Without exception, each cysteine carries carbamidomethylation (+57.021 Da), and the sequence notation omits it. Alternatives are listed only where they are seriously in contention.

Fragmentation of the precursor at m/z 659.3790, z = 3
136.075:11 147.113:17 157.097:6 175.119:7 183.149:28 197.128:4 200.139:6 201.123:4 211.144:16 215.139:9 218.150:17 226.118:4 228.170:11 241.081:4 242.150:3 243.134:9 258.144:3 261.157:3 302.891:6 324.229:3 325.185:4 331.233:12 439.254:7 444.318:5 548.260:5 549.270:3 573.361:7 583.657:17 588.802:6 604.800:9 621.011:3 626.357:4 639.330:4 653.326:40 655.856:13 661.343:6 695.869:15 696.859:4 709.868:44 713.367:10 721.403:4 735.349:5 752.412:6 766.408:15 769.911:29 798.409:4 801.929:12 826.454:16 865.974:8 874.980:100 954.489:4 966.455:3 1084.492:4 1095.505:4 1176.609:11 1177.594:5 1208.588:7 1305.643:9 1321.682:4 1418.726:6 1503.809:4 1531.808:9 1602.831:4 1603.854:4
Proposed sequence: VKPLLN(deam)SIRHEDELLAK
Conf.: 99%
Modifications: deamidation on N6
Chemical formula: C88H150N24O27
Monoisotopic mass: 1975.1102 Da
Matched intensity: 49%
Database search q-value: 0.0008
Species: Mus musculus
Measured neutral mass: 1975.115 Da
Residues whose order the peaks leave open: S7-R9, H10-D12
Annotation:
y1: 147.11
y2-H2O: 200.14
y2-NH3: 201.12
b2-NH3: 211.14
internal EL-CO: 215.14
y2: 218.15
b2: 228.17
internal EL: 243.13
internal PLL: 324.23
y3: 331.23
internal PLLN(deam): 439.25
y4: 444.32
y5: 573.36
y15³⁺: 583.66
y16³⁺: 626.36
y11²⁺: 655.86
y12²⁺: 713.37
y13²⁺: 769.91
y14²⁺: 826.45
y15-H2O²⁺: 865.97
y15²⁺: 874.98
y8: 954.49

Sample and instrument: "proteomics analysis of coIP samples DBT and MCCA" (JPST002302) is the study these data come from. In terms of species, the sample is from Mus musculus. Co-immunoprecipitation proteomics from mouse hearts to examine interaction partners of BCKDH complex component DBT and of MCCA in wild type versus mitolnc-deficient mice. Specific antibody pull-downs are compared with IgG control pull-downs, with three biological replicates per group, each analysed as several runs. Sample conditions: treatment: IgG control pull-down. Cleavage enzyme: trypsin. Note that the data were acquired on Q Exactive with HCD fragmentation.